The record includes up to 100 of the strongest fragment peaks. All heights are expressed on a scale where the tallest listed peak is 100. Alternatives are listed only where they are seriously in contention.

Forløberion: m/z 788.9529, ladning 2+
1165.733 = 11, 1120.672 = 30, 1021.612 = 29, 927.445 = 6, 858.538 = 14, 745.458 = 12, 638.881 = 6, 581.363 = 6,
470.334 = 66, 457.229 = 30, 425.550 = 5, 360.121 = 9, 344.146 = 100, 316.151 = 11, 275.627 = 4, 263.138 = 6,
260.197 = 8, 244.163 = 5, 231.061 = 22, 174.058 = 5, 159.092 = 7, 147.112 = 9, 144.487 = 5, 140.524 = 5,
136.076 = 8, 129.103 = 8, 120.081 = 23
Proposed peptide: DDLIVYIFQPILK
Confidence: 0.99
Competing matches: none
Chemical formula: C77H121N15O20; Theoretical neutral mass: 1575.8912 Da; Precursor error: +0.0 ppm; Matched intensity: 85%; Backbone bonds with an ion: 9 of 12; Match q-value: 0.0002; Protein: PCI domain-containing protein (Tb10.6k15.3100, Q38AK9); Location: 385-397; Taxon: Trypanosoma brucei; Observed mass: 1575.891 Da
Interpreted peaks:
b3 344.146
y4 470.334
y9 1120.672
b4 457.229
y8 1021.612
imm(F) 120.081
b2 231.061
y7 858.538
y6 745.458
a3 316.151
y1 147.112
y2 260.197
y1-H2O 129.103
imm(Y) 136.076
y5-NH3 581.363
int VY 263.138

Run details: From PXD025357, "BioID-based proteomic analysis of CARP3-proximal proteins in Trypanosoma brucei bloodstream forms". The sample is from Trypanosoma brucei. Sample details: material: cells; time: bloodstream form. Proteolytic enzyme: trypsin. For these measurements the instrument was Q Exactive. Where isotope peaks gave a fragment's charge, it was converted to its singly charged m/z.